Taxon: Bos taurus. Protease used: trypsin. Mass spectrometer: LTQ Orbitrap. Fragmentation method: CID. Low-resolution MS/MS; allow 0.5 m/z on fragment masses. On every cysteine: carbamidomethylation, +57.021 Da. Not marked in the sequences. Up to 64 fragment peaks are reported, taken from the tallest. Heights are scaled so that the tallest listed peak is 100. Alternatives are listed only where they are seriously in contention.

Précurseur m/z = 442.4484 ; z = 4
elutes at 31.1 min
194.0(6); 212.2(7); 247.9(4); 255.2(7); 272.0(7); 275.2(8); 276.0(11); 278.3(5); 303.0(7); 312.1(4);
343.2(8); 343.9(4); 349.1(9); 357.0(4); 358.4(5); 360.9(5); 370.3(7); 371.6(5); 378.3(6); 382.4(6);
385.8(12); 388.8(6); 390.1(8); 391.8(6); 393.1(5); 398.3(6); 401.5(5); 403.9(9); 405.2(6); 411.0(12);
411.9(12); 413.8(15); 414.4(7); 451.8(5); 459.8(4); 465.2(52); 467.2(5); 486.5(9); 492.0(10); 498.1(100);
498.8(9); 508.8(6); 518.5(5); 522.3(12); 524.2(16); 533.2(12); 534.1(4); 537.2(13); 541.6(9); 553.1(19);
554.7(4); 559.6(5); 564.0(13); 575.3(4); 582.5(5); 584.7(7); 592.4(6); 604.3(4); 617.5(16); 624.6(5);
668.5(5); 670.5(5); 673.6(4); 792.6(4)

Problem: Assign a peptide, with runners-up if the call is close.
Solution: DCVCKGGEGAEAEEKK
Chance of being right: 98%

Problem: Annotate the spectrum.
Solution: 275.2 y2, 276.0 b2, 465.2 y13^3+, 498.1 y14^3+, 524.2 y10^2+, 533.2 y4, 534.1 y4 isotope, 553.1 y11^2+, 604.3 y5

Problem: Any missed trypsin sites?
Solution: Cleavage was missed after K5 and K15, for a total of 2.

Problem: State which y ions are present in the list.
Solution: y2, y4, y5, y10, y11, y13 and y14.

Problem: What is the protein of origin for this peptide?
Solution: Metallothionein-3 (MT3, P37359), residues 48 to 63.